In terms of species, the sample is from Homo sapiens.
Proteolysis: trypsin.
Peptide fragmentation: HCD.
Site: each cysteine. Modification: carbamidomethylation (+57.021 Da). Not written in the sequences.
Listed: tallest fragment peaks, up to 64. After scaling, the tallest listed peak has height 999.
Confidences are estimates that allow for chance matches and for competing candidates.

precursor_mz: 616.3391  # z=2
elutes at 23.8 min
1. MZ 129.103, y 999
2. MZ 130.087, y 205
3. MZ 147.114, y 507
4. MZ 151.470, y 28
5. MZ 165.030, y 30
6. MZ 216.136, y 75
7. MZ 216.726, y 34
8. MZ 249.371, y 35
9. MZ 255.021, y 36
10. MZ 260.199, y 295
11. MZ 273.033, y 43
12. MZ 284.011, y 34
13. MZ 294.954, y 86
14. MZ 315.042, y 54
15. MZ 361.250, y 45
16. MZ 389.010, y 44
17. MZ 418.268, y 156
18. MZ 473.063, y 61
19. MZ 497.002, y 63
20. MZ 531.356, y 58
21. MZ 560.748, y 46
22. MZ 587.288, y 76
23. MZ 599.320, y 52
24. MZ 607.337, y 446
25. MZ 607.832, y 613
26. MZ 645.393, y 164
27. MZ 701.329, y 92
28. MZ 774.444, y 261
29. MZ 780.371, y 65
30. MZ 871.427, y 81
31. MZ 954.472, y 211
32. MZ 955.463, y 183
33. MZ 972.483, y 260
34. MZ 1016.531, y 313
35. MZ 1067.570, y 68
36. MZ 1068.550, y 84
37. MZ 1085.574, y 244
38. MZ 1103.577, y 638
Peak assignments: 147.11 [y1 +K], 260.20 [y2 +I], 361.25 [y3 +T], 418.27 [y4 +G], 531.36 [y5 +L], 645.39 [y6 +N], 774.44 [y7 +Q[+0.9840]], 1016.53 [y9 +NQ], 1103.58 [y10 +S], 216.14 [b2 +KS], 587.29 [b5 +NQQ[+0.9840]], 701.33 [b6 +N], 871.43 [b8 +LG], 972.48 [b9 +T], 1085.57 [b10 +I], 129.10 [y1-H2O], 130.09 [y1-NH3], 954.47 [b9-H2O], 955.46 [b9-NH3], 1067.57 [b10-H2O], 1068.55 [b10-NH3], 607.34 [prec-H2O++], 607.83 [prec-NH3++]
Matches:
1) KSNQQ[+0.9840]NLGTIK, 0.90
Monoisotopic mass: 1230.6568 Da
Share of listed intensity explained: 89%
Bond coverage: 9 of 10
Protein's organism: Homo sapiens
Residues whose order the peaks leave open: N3-Q4